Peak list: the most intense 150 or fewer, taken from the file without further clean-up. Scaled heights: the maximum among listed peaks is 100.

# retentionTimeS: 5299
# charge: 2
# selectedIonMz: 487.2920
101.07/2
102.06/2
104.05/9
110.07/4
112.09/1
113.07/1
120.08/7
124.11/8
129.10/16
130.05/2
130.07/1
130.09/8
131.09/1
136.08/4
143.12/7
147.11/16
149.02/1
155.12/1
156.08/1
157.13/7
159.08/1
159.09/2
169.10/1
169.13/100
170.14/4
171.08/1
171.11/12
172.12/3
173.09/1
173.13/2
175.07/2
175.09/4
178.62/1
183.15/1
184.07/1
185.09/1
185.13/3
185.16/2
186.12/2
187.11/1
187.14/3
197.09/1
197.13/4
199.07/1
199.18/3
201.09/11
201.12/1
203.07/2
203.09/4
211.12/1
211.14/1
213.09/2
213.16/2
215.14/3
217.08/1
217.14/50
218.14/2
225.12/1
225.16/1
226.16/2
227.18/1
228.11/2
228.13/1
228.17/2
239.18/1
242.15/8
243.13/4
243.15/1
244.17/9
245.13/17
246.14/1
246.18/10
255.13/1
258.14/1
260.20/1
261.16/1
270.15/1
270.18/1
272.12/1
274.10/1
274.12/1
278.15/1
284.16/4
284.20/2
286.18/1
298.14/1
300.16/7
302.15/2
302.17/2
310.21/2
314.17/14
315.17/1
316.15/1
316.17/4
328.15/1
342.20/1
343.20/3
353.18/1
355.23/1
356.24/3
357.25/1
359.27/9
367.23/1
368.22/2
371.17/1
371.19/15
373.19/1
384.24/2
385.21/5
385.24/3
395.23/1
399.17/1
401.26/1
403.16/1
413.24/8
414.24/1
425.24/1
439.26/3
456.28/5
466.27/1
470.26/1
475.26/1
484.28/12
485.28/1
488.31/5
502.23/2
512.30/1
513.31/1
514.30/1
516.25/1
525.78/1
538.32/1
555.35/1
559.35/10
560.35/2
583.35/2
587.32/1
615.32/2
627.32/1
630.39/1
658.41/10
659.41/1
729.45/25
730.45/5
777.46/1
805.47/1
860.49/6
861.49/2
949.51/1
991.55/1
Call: LMAVAELVK
How sure: 99%
Calculated monoisotopic mass: 972.5678 Da | Matched intensity: 45% | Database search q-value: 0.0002 | Protein's organism: Mus musculus
Peak labels: 102.06 imm(E), 104.05 imm(M), 129.10 y1-H2O, 130.09 y1-NH3, 131.09 y1-NH3 isotope, 147.11 y1, 217.14 a2, 218.14 a2 isotope, 228.17 y2-H2O, 242.15 int(AVA), 243.15 int(AVA) isotope, 245.13 b2, 246.14 b2 isotope, 246.18 y2, 300.16 int(VAE), 302.15 int(MAV), 314.17 int(AEL), 315.17 int(AEL) isotope, 316.17 b3, 342.20 int(ELV), 359.27 y3, 371.19 int(AVAE), 373.19 int(MAVA), 413.24 int(VAEL), 414.24 int(VAEL) isotope, 559.35 y5, 560.35 y5 isotope, 587.32 a6, 615.32 b6, 658.41 y6, 659.41 y6 isotope, 729.45 y7, 730.45 y7 isotope, 860.49 y8, 861.49 y8 isotope

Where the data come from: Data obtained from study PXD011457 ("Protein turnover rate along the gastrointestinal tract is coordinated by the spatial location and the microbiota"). In terms of species, the sample is from Mus musculus. Conditions of this sample: fraction: SAX fraction pH 11. The peptides come from proteins digested with trypsin. The data were collected using HCD fragmentation.